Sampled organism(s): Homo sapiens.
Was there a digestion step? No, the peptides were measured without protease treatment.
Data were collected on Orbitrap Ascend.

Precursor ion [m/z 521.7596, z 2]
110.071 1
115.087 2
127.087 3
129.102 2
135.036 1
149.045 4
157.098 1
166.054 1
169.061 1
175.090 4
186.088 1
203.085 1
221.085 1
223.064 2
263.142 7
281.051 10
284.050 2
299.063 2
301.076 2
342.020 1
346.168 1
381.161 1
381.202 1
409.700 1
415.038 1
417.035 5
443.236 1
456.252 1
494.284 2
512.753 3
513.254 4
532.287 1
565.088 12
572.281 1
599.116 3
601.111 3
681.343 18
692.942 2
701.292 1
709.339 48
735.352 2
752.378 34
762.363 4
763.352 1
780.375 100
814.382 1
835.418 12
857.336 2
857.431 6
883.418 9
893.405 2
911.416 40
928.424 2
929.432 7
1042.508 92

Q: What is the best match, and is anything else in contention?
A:
1. GQTREHAML	very strong

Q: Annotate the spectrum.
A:
- 780.375: b7
- 1042.508: precursor
- 709.339: b6
- 911.416: b8
- 752.378: a7
- 681.343: a6
- 883.418: a8
- 263.142: y2
- 857.431: y7
- 762.363: b7-H2O
- 175.090: internal-AM-CO
- 512.753: precursor-H2O++
- 893.405: b8-H2O
- 572.281: b5
- 203.085: internal-AM
- 186.088: b2
- 763.352: b7-NH3
- 169.061: b2-NH3
- 110.071: imm. H
- 443.236: b4
- 346.168: b6-H2O++

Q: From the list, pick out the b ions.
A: b2, b4, b5, b6, b7 and b8.

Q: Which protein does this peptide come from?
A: Eukaryotic peptide chain release factor GTP-binding subunit ERF3B (GSPT2, Q8IYD1), residues 327 to 335 (other genes whose proteins hold it: 1).

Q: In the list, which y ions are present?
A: y2 and y7.

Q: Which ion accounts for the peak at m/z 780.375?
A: m/z 780.375 represents b7, namely the first 7 residues (GQTREHA), charge 1+.